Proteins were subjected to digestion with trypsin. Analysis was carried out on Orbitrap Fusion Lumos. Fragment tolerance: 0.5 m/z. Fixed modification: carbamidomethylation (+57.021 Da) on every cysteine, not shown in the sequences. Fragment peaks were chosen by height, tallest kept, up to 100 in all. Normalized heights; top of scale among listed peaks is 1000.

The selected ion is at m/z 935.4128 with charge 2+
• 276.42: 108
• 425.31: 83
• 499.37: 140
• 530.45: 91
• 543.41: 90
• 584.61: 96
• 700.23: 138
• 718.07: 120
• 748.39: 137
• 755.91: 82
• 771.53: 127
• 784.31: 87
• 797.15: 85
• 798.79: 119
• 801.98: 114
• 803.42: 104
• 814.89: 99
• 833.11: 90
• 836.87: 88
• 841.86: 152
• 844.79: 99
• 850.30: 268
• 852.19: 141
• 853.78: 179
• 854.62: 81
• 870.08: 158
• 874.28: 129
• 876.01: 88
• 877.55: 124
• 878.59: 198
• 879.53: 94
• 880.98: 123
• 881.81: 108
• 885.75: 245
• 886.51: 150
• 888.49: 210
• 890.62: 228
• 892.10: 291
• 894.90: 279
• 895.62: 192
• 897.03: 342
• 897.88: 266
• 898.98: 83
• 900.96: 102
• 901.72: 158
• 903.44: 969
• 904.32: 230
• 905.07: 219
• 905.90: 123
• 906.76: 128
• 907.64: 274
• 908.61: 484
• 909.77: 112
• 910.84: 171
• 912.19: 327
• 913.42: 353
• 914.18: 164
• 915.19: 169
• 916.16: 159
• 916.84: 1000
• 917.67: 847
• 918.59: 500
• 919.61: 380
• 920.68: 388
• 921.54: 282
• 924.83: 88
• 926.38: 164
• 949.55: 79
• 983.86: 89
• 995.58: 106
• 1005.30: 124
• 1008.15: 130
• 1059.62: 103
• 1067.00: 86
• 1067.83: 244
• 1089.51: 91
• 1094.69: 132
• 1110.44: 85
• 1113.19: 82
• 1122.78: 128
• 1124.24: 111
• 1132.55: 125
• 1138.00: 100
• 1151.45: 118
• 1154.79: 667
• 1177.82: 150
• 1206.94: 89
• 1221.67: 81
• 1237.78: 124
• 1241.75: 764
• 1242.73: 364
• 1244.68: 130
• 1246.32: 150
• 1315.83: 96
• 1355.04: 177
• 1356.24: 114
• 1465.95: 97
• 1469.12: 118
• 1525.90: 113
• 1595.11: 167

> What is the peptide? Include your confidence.
LGSSGNLSSM[+15.9949]GDDEVETR
Estimated probability: 0.99

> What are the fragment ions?
276.42: y2
748.39: y6
920.68: y8
1067.83: y9
1154.79: y10
1241.75: y11
1525.90: y14
1122.78: b12
1237.78: b13
1465.95: b15
499.37: b6-NH3
921.54: y8 iso1
1242.73: y11 iso1

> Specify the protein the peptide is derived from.
NADP-dependent oxidoreductase domain-containing protein (SELMODRAFT_187317, D8TC96), residues 220 to 237; it is shared, with other genes numbering 1.

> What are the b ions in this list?
b12, b13 and b15.